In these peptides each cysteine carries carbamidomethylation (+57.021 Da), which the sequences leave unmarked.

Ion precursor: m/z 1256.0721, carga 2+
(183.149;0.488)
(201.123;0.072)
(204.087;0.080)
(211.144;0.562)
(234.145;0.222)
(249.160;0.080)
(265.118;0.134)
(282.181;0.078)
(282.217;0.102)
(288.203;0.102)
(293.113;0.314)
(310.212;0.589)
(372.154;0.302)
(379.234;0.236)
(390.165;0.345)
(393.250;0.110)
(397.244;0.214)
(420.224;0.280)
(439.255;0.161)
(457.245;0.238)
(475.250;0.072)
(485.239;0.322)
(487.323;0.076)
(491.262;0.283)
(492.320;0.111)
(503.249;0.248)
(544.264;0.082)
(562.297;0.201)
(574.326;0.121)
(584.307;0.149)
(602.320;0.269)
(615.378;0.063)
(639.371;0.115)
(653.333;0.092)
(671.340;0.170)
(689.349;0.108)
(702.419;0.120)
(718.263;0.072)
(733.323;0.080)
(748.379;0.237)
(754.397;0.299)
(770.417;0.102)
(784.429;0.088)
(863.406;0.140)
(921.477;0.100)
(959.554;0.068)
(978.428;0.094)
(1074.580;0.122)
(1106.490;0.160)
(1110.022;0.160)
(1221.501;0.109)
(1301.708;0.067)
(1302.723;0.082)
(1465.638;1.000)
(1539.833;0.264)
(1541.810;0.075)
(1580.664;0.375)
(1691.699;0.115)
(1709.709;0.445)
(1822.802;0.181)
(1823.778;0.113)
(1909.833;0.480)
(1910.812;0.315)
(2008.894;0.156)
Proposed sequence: EYPIVSIEDPFDQDDWAAWSK
Confidence: high, 99%
PTMs: none; Chemical formula: C116H159N25O38; Monoisotopic mass: 2510.1278 Da; Precursor error: +0.7 ppm; Matched intensity: 73%; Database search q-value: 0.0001; Species: Psylliodes chrysocephalus; Observed mass: 2510.130 Da
Fragment matches: 183.15 [PI-28 internal] | 201.12 [SI internal] | 211.14 [PI internal] | 234.15 [y2] | 265.12 [a2] | 293.11 [b2] | 310.21 [PIV internal] | 372.15 [b3-18] | 390.17 [b3] | 397.24 [PIVS internal] | 420.22 [y3] | 485.24 [b4-18] | 491.26 [y4] | 503.25 [b4] | 562.30 [y5] | 574.33 [a5] | 584.31 [b5-18] | 602.32 [b5] | 639.37 [PIVSIE internal] | 671.34 [b6-18] | 689.35 [b6] | 718.26 [PFDQDD internal] | 733.32 [y12^2] | 748.38 [y6] | 784.43 [b7-18] | 863.41 [y7] | 978.43 [y8] | 1106.49 [y9] | 1110.02 [y19^2] | 1465.64 [y12] | 1580.66 [y13] | 1691.70 [y14-18] | 1709.71 [y14] | 1822.80 [y15] | 1909.83 [y16] | 2008.89 [y17]

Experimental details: The biological source of the sample is Psylliodes chrysocephalus. For digestion, trypsin was used. Setup: Q Exactive, HCD.